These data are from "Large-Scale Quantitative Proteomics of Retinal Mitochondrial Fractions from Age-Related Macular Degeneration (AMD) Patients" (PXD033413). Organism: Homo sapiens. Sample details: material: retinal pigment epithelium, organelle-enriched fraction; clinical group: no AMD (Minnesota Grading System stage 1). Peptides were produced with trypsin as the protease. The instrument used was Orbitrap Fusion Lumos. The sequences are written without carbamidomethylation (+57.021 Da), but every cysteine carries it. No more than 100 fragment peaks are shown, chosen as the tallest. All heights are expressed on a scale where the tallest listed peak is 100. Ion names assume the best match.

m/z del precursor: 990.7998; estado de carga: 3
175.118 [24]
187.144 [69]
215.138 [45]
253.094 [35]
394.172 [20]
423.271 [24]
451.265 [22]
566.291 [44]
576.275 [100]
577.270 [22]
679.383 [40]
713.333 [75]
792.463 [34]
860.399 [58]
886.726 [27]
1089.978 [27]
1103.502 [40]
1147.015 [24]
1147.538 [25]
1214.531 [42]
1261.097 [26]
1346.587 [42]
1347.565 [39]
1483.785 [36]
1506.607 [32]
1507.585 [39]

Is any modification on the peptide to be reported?
No, none to report.

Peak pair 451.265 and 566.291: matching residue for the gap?
The gap amounts to 115.026; the matching residue is aspartate (D) at residue mass 115.027.

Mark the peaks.
175.118 y1; 576.275 y5; 713.333 y6; 860.399 y7; 1103.502 y9; 1346.587 y11; 1506.607 y12; 1089.978 y18^2; 215.138 b2; 451.265 b4; 566.291 b5; 679.383 b6; 792.463 b7; 1214.531 y10-NH3; 1261.097 b22-H2O^2; 187.144 a2; 423.271 a4; 253.094 internal HD

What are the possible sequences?
TIVHDLLTTVEELCDQNEFHGSQER
ID confidence: 99%
Lower-ranked matches: n/a